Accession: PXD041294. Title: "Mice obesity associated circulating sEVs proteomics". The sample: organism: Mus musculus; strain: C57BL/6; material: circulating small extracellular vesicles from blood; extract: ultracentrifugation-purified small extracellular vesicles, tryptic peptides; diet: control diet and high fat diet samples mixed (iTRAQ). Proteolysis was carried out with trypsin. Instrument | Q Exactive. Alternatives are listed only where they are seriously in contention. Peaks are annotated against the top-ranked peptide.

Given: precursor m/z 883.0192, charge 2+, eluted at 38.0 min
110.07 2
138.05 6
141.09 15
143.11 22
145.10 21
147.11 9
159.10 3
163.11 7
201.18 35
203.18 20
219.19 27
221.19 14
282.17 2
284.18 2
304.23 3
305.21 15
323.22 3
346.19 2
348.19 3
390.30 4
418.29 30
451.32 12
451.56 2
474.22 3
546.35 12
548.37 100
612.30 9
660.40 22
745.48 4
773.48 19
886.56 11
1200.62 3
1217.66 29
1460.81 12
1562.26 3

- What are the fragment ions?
  451.32 → y1
548.37 → y2
418.29 → b1
546.35 → b2
660.40 → b3
773.48 → b4
886.56 → b5
1217.66 → b8
390.30 → a1
745.48 → a4
305.21 → cleaved tag

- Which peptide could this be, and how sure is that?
    [iTRAQ8plex]-IQNILSEDPK[iTRAQ8plex]	99%

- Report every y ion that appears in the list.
  y1 and y2.